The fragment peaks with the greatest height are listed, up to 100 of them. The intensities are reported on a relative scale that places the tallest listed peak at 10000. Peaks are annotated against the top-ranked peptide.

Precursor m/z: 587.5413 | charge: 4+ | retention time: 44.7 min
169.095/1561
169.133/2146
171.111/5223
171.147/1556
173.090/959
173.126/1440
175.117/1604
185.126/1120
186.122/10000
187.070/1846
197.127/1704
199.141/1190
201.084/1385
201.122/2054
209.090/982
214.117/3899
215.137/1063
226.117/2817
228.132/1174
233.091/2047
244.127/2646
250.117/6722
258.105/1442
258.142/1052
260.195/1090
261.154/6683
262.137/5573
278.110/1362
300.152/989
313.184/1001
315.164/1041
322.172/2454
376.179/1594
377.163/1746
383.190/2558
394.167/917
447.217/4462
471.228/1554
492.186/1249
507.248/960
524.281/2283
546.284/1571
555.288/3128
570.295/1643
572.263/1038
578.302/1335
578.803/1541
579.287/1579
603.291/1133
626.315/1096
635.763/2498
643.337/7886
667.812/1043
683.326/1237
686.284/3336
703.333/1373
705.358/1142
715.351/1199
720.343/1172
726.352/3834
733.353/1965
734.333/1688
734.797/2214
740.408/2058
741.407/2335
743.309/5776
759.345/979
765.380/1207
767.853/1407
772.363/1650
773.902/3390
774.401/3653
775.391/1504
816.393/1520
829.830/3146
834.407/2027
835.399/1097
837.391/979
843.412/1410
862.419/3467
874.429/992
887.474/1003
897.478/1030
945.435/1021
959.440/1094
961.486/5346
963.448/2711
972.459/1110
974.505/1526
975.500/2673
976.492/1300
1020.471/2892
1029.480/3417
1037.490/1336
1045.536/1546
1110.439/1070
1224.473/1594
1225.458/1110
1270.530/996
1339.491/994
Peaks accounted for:
643.337,y6
261.154,y2
171.111,b2
447.217,y4
726.352,y20+++
1029.480,y10
244.127,y2-NH3
383.190,internal PVAD
322.172,y6++
740.408,b7
376.179,y3
579.287,y11++
546.284,y5
471.228,internal EANR
258.105,internal GEA
843.412,y8
683.326,y19+++
972.459,y9
626.315,y6-NH3
315.164,internal EGK
300.152,b3
Assignment: GIEANRVYTEGKGEAQ(deam)PVADNK, very high, 98%
Modified residues: deamidation on Q16; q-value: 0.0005; Measured neutral mass: 2346.136 Da; Order not shown by the fragments: G1-I2, A4-V7, Y8-G11, A15-Q16, N21-K22

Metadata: Proteolytic enzyme: trypsin. MS2 spectra: HCD, acquired on Q Exactive Plus.